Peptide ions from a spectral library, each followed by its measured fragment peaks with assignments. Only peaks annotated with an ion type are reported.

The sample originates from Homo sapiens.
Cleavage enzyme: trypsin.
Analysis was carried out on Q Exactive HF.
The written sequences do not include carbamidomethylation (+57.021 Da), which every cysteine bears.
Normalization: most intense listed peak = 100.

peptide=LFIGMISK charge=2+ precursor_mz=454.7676
147.113 16 y1
189.069 3 int GM
201.124 4 int IS
216.134 6 y2-H2O
233.165 100 a2
234.144 43 y2
261.159 28 b2
302.151 33 int IGM
318.180 6 int FIG
347.228 15 y3
389.184 6 int GMIS
535.290 48 y5
648.373 65 y6
795.444 15 y7
Confidence: 99%

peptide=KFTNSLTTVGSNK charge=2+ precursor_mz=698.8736
147.112 44 y1
244.129 16 y2-NH3
261.155 38 y2
276.170 13 b2
348.191 17 y3
388.179 10 y4-NH3
405.207 100 y4
504.274 35 y5
605.317 40 y6
691.371 11 b6
706.370 56 y7
819.440 12 y8
893.465 15 b8
906.484 37 y9
1020.526 32 y10
1121.570 72 y11
1251.603 13 y12-NH3
1268.629 49 y12
Confidence: 99%

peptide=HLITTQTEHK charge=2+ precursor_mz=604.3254
147.113 5 y1
223.155 85 a2
251.150 100 b2
266.162 13 y2-H2O
284.173 29 y2
346.224 26 b3-H2O
364.234 12 b3
395.205 3 y3-H2O
514.264 4 y4
595.818 3 parent-NH3++
743.369 12 y6
844.426 27 y7
924.477 13 b8
939.493 10 y8-H2O
957.502 69 y8
1070.580 20 y9
Confidence: 99%